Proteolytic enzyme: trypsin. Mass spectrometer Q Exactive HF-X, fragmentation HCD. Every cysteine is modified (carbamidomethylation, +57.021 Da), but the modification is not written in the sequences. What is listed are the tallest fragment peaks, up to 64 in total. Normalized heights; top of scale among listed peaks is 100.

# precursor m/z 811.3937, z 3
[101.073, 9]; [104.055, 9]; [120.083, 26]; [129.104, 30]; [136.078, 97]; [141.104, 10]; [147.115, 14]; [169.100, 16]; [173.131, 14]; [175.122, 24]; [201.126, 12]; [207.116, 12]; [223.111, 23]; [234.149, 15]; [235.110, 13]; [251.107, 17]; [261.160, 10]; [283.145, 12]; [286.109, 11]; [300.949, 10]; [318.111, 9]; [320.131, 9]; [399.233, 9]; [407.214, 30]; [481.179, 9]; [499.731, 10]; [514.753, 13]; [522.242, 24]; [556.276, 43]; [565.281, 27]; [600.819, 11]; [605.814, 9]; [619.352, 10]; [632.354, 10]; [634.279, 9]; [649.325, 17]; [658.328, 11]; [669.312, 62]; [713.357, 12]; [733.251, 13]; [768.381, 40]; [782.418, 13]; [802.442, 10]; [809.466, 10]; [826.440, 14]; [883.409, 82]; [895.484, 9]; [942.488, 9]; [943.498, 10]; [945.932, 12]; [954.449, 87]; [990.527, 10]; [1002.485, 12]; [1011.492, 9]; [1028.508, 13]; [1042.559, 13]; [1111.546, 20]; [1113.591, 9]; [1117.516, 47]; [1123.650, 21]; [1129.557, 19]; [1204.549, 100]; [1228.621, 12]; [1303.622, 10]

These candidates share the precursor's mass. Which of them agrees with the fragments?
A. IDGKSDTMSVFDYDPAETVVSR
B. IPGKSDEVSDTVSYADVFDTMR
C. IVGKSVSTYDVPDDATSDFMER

Selected: B, IPGKSDEVSDTVSYADVFDTMR. Number of matched b and y ions: 1 for A, 17 for B and 1 for C.

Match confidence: 99%
Interpreted peaks:
* 1204.549 = y(10)
* 136.078 = Y immonium
* 954.449 = y(8)
* 883.409 = y(7)
* 669.312 = y(5)
* 1117.516 = y(9)
* 556.276 = b(11)-H2O 2+
* 768.381 = y(6)
* 407.214 = y(3)
* 565.281 = b(11) 2+
* 120.083 = F immonium
* 522.242 = y(4)
* 175.122 = y(1)
* 223.111 = int SY-CO
* 1111.546 = b(11)-H2O
* 1129.557 = b(11)
* 649.325 = b(13)-H2O 2+
* 251.107 = int SY
* 826.440 = b(8)
* 173.131 = int TV-CO
* 235.110 = int YA
* 514.753 = b(10) 2+
* 1028.508 = b(10)
* 201.126 = int TV
* 1228.621 = b(12)
* 207.116 = int YA-CO
* 658.328 = b(13) 2+
* 1303.622 = y(11)
* 104.055 = M immonium
* 605.814 = b(12)-H2O 2+